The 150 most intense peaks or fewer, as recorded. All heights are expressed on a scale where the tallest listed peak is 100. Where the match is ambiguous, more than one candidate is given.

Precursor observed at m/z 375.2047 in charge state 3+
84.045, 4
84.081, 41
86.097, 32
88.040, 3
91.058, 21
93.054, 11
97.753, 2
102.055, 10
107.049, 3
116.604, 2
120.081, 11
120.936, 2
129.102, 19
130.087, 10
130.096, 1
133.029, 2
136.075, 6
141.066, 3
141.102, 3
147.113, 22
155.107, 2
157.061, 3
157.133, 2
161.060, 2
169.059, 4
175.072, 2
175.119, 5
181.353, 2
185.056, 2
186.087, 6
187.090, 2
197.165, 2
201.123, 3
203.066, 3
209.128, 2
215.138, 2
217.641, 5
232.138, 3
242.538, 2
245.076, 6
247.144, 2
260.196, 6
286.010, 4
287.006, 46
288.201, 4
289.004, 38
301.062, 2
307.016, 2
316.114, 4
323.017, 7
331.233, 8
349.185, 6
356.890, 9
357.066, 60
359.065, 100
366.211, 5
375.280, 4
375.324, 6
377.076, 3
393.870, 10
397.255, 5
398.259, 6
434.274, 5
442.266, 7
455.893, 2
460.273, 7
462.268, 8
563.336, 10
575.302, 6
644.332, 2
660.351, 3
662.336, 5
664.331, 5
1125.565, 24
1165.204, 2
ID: KYGISDEALK [99%]
Chemical formula: C50H82N12O17
Calculated mass: 1122.5921 Da
Observed mass: 1122.592 Da
Order not fixed by the main ion series: K1-G3
Interpreted peaks: 84.045 imm E-H2O, 84.081 imm K-NH3, 86.097 imm L/I, 88.040 imm D, 102.055 imm E, 129.102 y1-H2O, 130.087 y1-NH3, 136.075 imm Y, 147.113 y1, 260.196 y2, 331.233 y3, 349.185 b3, 434.274 a4, 442.266 y4-H2O, 460.273 y4, 462.268 b4, 575.302 y5, 644.332 y6-H2O, 662.336 y6, 664.331 b6

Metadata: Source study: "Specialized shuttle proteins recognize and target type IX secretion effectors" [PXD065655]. Sample: Flavobacterium johnsoniae. The sample: strain: CJ1827 (streptomycin-resistant derivative of ATCC 17061); material: cell lysate; medium: Casitone Yeast Extract (CYE); extract: anti-GFP co-immunoprecipitation after DSSO cross-linking. enzyme=trypsin. The data come from Q Exactive Plus. Multiply charged fragments may be listed at their singly charged m/z, since the data were charge-deconvoluted.